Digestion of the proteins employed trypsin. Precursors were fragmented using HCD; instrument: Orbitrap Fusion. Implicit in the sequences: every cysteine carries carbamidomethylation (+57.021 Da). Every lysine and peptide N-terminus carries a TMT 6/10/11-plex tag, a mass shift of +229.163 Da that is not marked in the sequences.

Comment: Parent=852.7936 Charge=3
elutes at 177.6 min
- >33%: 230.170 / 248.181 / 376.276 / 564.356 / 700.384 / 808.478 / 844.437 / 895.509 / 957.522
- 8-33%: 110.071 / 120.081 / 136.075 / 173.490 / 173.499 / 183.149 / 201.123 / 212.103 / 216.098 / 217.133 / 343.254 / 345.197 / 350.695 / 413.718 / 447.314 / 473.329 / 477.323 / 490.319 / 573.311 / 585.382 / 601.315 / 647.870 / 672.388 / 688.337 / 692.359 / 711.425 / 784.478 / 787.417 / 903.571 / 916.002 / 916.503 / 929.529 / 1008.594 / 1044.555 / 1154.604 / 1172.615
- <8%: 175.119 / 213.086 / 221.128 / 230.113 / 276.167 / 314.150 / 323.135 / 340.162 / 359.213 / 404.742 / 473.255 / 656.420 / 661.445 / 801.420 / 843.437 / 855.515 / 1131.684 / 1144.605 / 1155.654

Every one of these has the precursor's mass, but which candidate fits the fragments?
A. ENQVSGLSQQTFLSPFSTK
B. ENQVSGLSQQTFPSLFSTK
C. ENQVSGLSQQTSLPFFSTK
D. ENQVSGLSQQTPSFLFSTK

ENQVSGLSQQTFLSPFSTK, listed as A. Matches among the b and y ions: 18 for A, 15 for B, 14 for C and 14 for D.

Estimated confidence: very high, 99%
Marked peaks: 120.081 is imm(F); 201.123 is int LS; 212.103 is int QT-18; 216.098 is int SQ; 230.113 is int QT; 230.170 is intact tag; 359.213 is b1; 376.276 is y1; 404.742 is y5^2; 473.255 is b2; 477.323 is y2; 564.356 is y3; 601.315 is b3; 672.388 is a4; 700.384 is b4; 711.425 is y4; 787.417 is b5; 808.478 is y5; 844.437 is b6; 895.509 is y6; 929.529 is a7; 957.522 is b7; 1008.594 is y7; 1044.555 is b8; 1154.604 is b9-18; 1155.654 is y8; 1172.615 is b9
Apparently also in the isolation window: DIDDLELTLAK, 2+, precursor 852.49. Ions: 447.314 is y2; 573.311 is b3; 661.445 is y4; 688.337 is b4; 801.420 is b5; 903.571 is y6; 1131.684 is y8